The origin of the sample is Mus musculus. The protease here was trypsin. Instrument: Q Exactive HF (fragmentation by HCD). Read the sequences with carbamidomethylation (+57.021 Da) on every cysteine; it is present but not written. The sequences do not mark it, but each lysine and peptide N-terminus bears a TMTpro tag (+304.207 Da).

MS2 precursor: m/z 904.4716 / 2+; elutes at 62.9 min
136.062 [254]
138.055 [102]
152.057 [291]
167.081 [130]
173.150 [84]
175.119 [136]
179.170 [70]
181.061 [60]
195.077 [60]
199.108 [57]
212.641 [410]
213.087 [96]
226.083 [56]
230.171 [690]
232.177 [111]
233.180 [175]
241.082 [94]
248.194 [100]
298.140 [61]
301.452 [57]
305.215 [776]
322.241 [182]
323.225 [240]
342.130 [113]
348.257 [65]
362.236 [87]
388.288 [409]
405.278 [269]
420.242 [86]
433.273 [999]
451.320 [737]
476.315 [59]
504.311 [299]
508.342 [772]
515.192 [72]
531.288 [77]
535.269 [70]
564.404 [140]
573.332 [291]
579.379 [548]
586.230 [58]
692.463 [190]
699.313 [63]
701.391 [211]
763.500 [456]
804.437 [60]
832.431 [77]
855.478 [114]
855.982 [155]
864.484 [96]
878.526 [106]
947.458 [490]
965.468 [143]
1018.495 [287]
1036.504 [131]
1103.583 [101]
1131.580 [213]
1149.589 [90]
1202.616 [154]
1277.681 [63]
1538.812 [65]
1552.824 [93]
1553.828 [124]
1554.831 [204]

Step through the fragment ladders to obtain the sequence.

The 2+ precursor ion, m/z 904.4716, has neutral mass 1806.929 Da.

y ions in order from the C-terminus, measured from water plus a proton (19.018):
y1 451.320: +432.302 = K(+304.21)
y2 508.342: +57.022 = G
y3 579.379: +71.037 = A
y4 692.463: +113.084 = L/I
y5 763.500: +71.037 = A
y6 878.526: +115.026 = D
From the final y ion to the full peptide (MH+): 929.41 = an unresolved gap

b ladder as read from the N-terminus, with a proton (1.007) as the base:
b1 433.273: +432.266 = Q with the terminal +304.21
b2 504.311: +71.038 = A

Given the precursor mass, the b ion at 504.311 and the y ion at 878.526 break bonds that are 426.11 apart: an unresolved gap

So far the sequence reads QA<426.11>DALAGK, with masses in place of the unread parts. Each L may be isoleucine.

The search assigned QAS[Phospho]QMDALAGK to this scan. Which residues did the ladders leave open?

426.11 Da is S[Phospho]QM, whose residues add up to 426.097.
Calculated mass 1806.920 Da; observed 1806.929 Da.

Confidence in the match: confident
Fragment assignments: {"433.27": "b1", "305.22": "whole tag", "508.34": "y2", "451.32": "y1", "579.38": "y3", "947.46": "b6-H3PO4", "763.50": "y5", "504.31": "b2", "573.33": "b3-H3PO4", "1018.50": "b7-H3PO4", "405.28": "a1", "1131.58": "b8-H3PO4", "701.39": "b4-H3PO4", "692.46": "y4", "855.98": "p-H3PO4(2+) 13C", "1202.62": "b9-H3PO4", "855.48": "p-H3PO4(2+)", "878.53": "y6", "832.43": "b5-H3PO4", "1277.68": "y10-H3PO4", "476.32": "a2"}